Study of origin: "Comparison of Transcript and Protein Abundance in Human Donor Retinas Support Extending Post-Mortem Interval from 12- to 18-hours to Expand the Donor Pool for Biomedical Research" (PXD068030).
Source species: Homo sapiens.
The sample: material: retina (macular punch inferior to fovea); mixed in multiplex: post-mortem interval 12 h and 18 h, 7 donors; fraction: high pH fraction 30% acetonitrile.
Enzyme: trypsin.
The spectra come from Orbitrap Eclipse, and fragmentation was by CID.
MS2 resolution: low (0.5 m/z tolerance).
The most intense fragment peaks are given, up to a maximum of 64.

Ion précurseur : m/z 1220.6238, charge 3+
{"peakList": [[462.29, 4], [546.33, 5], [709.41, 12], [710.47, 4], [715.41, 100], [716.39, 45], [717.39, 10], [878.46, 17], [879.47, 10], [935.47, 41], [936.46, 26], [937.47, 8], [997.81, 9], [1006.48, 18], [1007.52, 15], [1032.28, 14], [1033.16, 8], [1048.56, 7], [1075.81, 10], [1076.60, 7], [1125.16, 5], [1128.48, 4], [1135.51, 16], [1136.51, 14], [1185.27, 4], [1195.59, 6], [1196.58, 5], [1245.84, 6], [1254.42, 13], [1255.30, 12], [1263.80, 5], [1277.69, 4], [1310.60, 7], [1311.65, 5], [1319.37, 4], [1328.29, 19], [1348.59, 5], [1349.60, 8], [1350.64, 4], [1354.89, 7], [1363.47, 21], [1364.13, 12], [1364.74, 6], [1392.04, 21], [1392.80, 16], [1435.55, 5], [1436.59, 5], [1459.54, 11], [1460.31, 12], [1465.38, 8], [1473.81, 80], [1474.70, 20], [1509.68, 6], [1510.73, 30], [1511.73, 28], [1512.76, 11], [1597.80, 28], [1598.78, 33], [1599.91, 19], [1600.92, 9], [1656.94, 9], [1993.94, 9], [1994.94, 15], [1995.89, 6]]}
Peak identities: [(715.41, "y(7)"), (716.39, "y(7) isotope"), (935.47, "y(9) or b(5)"), (1598.78, "b(11) isotope"), (1510.73, "b(10)"), (1511.73, "b(10) isotope"), (1597.80, "b(11)"), (1392.04, "b(22)++"), (1363.47, "y(25)++ or b(21)++"), (1006.48, "y(10)"), (878.46, "y(8)"), (1135.51, "y(11)"), (1007.52, "y(10) isotope"), (1032.28, "y(19)++"), (1136.51, "y(11) isotope"), (709.41, "b(3)"), (879.47, "y(8) isotope"), (1993.94, "b(15)"), (997.81, "b(15)++"), (1349.60, "y(13)"), (1048.56, "b(6)"), (1310.60, "b(8)"), (1195.59, "b(7)"), (1509.68, "y(14)"), (1196.58, "b(7) isotope"), (546.33, "b(2)"), (1311.65, "b(8) isotope"), (462.29, "y(4)"), (710.47, "b(3) isotope"), (1350.64, "y(13) isotope")]
First choice: (tmtpro)-LQYPELFDSLSPEAVR(cit)C(cam)TIEAGYPGVLSSR
ID confidence: 75%
Alternative assignments: none of these 25%